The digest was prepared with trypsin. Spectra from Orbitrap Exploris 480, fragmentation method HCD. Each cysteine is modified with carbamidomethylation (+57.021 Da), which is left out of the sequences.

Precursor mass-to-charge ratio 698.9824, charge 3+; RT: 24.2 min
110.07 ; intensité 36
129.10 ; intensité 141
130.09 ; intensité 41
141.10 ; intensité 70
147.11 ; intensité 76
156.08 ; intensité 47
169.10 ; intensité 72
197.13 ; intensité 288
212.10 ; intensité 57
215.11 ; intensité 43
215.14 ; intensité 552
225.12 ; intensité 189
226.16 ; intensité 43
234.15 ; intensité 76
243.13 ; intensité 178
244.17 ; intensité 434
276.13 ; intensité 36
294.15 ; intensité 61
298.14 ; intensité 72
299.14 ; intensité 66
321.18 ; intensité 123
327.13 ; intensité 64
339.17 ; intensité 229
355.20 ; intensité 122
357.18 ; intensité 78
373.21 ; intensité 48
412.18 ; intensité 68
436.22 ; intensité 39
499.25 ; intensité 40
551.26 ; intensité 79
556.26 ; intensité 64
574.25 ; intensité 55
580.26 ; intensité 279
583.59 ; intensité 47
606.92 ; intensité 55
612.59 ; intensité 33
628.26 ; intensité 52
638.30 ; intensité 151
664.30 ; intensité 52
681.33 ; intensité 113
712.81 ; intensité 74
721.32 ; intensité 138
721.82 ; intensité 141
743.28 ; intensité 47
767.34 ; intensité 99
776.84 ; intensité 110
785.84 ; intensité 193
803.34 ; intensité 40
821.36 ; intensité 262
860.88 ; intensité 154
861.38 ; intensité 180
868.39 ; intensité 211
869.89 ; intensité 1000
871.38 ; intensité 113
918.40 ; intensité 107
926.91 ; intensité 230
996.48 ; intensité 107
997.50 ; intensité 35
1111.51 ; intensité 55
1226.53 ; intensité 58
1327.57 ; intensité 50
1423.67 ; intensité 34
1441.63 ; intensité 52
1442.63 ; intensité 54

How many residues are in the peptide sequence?
It has 19 residues.

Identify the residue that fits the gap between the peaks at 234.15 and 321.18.
For a gap of 87.03, the match is serine (S), with residue mass 87.03.

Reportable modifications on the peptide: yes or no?
No, none.

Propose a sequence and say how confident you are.
ELNPAENTDDKTESTESSK
Conf.: 0.99
Lower-ranked matches: none found

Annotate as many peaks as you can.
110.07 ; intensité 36 ?
129.10 ; intensité 141 y(1)-H2O
130.09 ; intensité 41 y(1)-NH3
141.10 ; intensité 70 int. PA-CO
147.11 ; intensité 76 y(1)
156.08 ; intensité 47 ?
169.10 ; intensité 72 int. PA
197.13 ; intensité 288 ?
212.10 ; intensité 57 int. NP
215.11 ; intensité 43 ?
215.14 ; intensité 552 a(2)
225.12 ; intensité 189 b(2)-H2O
226.16 ; intensité 43 ?
234.15 ; intensité 76 y(2)
243.13 ; intensité 178 b(2)
244.17 ; intensité 434 ?
276.13 ; intensité 36 y(5)++
294.15 ; intensité 61 ?
298.14 ; intensité 72 int. PAE
299.14 ; intensité 66 ?
321.18 ; intensité 123 y(3)
327.13 ; intensité 64 ?
339.17 ; intensité 229 b(3)-H2O
355.20 ; intensité 122 ?
357.18 ; intensité 78 b(3)
373.21 ; intensité 48 ?
412.18 ; intensité 68 int. NPAE
436.22 ; intensité 39 b(4)-H2O
499.25 ; intensité 40 ?
551.26 ; intensité 79 y(5)
556.26 ; intensité 64 y(10)++
574.25 ; intensité 55 ?
580.26 ; intensité 279 y(16)+++
583.59 ; intensité 47 ?
606.92 ; intensité 55 ?
612.59 ; intensité 33 ?
628.26 ; intensité 52 int. PAENTD
638.30 ; intensité 151 y(6)
664.30 ; intensité 52 y(12)++
681.33 ; intensité 113 ?
712.81 ; intensité 74 y(13)-NH3++
721.32 ; intensité 138 y(13)++
721.82 ; intensité 141 y(13)++ iso1
743.28 ; intensité 47 ?
767.34 ; intensité 99 y(7)
776.84 ; intensité 110 y(14)-H2O++
785.84 ; intensité 193 y(14)++
803.34 ; intensité 40 ?
821.36 ; intensité 262 y(15)++
860.88 ; intensité 154 y(16)-H2O++
861.38 ; intensité 180 y(16)-NH3++
868.39 ; intensité 211 y(8)
869.89 ; intensité 1000 y(16)++
871.38 ; intensité 113 ?
918.40 ; intensité 107 y(17)-NH3++
926.91 ; intensité 230 y(17)++
996.48 ; intensité 107 y(9)
997.50 ; intensité 35 ?
1111.51 ; intensité 55 y(10)
1226.53 ; intensité 58 y(11)
1327.57 ; intensité 50 y(12)
1423.67 ; intensité 34 ?
1441.63 ; intensité 52 y(13)
1442.63 ; intensité 54 y(13) iso1